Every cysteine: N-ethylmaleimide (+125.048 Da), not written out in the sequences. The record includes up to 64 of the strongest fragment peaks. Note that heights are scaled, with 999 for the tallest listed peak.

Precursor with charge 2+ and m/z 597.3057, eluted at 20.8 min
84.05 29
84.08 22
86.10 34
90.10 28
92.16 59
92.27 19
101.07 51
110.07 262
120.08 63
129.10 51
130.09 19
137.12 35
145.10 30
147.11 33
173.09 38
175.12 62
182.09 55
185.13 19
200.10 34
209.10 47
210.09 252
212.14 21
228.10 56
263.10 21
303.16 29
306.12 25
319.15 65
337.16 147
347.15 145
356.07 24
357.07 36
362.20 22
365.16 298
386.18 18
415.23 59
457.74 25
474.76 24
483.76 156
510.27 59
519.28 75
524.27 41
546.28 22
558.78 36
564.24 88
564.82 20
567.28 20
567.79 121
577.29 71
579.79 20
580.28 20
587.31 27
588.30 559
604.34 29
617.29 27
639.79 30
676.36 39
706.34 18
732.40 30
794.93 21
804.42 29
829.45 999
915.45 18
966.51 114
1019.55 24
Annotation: 175.12 is y1 +R, 604.34 is y5, 732.40 is y6 +Q, 829.45 is y7 +P, 415.23 is y7²⁺, 966.51 is y8 +H, 483.76 is y8²⁺, 519.28 is y9²⁺ +A, 228.10 is b2 +[Acetyl]-NA, 365.16 is b3 +H, 587.31 is y5-NH3, 474.76 is y8-H2O²⁺, 1019.55 is y9-H2O, 510.27 is y9-H2O²⁺, 210.09 is b2-H2O, 347.15 is b3-H2O, 200.10 is a2, 337.16 is a3, 588.30 is parent-H2O²⁺, 209.10 is int(AH), 84.05 is immonium Q-NH3, 86.10 is immonium L/I, 101.07 is immonium Q, 110.07 is immonium H
Matches: {"[Acetyl]-NAHPQSQITR": "75%"}
Measured neutral mass: 1192.597 Da

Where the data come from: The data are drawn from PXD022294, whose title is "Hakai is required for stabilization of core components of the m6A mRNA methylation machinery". Sample source (organism): Drosophila melanogaster. Conditions of this sample: strain: S2R+; material: cells; silac mix: Hakai knockdown (heavy) vs lacZ control knockdown (light), forward. Enzyme used for proteolysis: trypsin. Acquired on Q Exactive Plus with HCD.